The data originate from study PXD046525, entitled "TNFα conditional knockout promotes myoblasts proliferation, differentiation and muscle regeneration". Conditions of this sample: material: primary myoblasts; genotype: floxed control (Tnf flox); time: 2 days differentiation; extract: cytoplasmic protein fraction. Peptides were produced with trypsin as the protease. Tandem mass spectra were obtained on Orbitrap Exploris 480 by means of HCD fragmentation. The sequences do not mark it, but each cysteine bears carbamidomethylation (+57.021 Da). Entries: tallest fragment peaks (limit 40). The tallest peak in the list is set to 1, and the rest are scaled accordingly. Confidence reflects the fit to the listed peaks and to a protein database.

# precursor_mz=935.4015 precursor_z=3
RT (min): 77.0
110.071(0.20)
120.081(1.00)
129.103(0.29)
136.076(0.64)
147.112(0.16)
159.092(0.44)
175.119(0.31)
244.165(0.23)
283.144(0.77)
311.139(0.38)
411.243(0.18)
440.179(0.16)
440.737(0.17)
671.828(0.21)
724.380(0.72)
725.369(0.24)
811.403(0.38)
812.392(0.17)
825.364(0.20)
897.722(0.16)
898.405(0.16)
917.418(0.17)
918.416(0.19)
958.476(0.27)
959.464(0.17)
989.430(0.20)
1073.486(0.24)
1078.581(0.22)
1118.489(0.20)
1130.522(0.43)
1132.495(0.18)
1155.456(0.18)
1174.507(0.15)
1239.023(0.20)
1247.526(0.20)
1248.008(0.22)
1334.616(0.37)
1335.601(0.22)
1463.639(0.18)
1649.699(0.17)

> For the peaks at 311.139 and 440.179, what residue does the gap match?
A difference of 129.040 is observed; it matches glutamate (E), residue mass 129.043.

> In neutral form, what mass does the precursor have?
2803.183 Da, calculated as (m/z − 1.00728) × 3.

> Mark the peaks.
175.12 y_1+ +R
411.24 y_3+ +VH
724.38 y_6+ +PTD
811.40 y_7+ +S
958.48 y_8+ +F
1073.49 y_9+ +D
1130.52 y_10+ +G
1334.62 y_12+ +GF
1463.64 y_13+ +E
825.36 y_14++ +W
989.43 y_18++
1118.49 y_20++ +EE
1247.53 y_22++ +EE
311.14 b_2+ +FY
440.18 b_3+ +E
1155.46 b_10+
1174.51 y_21-NH3++
1239.02 y_22-NH3++
283.14 a_2+
110.07 imm. H
120.08 imm. F
136.08 imm. Y
159.09 imm. W

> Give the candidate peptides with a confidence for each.
FYEEEEN[Deamidated]GGVWEGFGDFSPTDVHR
Posterior probability: 90%
Other candidates: none in contention

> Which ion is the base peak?
The peak at m/z 120.081 is the ion imm. F, which here means the immonium ion of phenylalanine.

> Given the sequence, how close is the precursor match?
The error is +5.4 ppm, given a calculated m/z of 935.3964.

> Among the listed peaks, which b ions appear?
b2, b3 and b10.